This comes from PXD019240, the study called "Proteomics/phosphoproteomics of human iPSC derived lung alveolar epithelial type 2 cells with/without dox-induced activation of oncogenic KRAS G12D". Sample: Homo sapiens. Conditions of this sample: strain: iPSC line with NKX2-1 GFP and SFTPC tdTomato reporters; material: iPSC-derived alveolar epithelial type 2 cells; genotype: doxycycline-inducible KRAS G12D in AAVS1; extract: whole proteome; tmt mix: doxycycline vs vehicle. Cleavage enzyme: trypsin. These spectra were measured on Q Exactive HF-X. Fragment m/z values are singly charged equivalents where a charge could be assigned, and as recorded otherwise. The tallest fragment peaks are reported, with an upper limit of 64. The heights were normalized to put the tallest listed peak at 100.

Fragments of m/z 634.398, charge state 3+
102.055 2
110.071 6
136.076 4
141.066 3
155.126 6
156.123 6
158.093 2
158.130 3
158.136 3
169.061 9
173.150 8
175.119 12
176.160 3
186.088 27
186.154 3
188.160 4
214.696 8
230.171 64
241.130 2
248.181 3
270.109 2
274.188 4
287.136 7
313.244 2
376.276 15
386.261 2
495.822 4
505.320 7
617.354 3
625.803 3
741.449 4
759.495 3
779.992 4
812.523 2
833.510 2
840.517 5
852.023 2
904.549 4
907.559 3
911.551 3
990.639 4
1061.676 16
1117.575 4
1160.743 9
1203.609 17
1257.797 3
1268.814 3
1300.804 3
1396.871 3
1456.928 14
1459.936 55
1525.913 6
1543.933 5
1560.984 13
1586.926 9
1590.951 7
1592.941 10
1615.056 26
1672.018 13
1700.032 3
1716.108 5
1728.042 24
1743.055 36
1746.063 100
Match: GQTPK(tmt)VAK(tmt)QEK(tmt)
ID confidence: 99%
Other contenders: none found
PTMs: a TMT 6/10/11-plex tag on K5, a TMT 6/10/11-plex tag on K8 and a TMT 6/10/11-plex tag on K11; Elemental formula: C76[13C]12H152N19[15N]3O23; Calculated monoisotopic mass: 1900.1714 Da; Bond coverage: 8 of 10; Protein: Ubiquitin-like FUBI-ribosomal protein eS30 fusion protein (FAU, P62861); Residues: 88-98; Organism: Homo sapiens; Precursor neutral mass: 1900.172 Da; Stretches of unproven order: G1-Q2, P4-K5
Peak assignments: 102.06 (imm(E)), 158.09 (a2), 169.06 (b2-NH3), 186.09 (b2), 230.17 (intact tag), 270.11 (b3-NH3), 287.14 (b3), 376.28 (y1), 495.82 (y4(2+)), 505.32 (y2), 741.45 (b5), 812.52 (a6), 840.52 (b6), 911.55 (b7), 990.64 (y4), 1061.68 (y5), 1160.74 (y6), 1268.81 (b8), 1396.87 (b9), 1525.91 (b10), 1615.06 (y8), 1716.11 (y9)